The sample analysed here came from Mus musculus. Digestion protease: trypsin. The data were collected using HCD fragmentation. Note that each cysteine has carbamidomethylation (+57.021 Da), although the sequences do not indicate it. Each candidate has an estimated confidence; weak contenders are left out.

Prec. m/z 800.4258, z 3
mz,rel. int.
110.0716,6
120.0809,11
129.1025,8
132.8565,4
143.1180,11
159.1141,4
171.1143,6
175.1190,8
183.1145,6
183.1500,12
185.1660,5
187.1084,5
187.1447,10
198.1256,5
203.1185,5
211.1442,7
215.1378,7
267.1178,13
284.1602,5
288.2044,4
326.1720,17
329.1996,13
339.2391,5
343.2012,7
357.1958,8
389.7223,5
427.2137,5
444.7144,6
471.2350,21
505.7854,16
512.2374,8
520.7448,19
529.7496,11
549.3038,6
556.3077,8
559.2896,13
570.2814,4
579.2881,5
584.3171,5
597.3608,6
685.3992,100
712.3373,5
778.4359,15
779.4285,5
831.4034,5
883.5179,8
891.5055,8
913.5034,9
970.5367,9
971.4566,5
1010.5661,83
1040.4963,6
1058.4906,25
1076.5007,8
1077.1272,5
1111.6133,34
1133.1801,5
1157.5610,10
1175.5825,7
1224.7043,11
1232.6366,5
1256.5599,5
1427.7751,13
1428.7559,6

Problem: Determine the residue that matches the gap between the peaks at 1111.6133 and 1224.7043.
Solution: The observed gap, 113.0910, agrees with the residue mass of leucine or isoleucine (L/I), 113.0841.

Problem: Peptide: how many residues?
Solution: 23 residues long.

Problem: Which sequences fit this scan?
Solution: PSVFQGTNGTSVITPLDPTAQLR, probability 99%

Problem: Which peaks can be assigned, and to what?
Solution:
ion	m/z
Imm-F	120.0809
internal SV-CO	159.1141
y1	175.1190
internal PL-CO	183.1500
internal SV	187.1084
internal IT-CO	187.1447
internal PL	211.1442
internal IT	215.1378
b3	284.1602
y2	288.2044
internal PLD	326.1720
y6++	343.2012
y9++	505.7854
y10++	556.3077
b5	559.2896
y6	685.3992
b8	831.4034
y8	913.5034
b10-H2O	971.4566
y9	1010.5661
b11-H2O	1058.4906
b11	1076.5007
y10	1111.6133
b12-H2O	1157.5610
b12	1175.5825
y11	1224.7043

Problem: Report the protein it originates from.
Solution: Nuclear receptor corepressor 1 (Ncor1, Q60974), residues 1788 to 1810.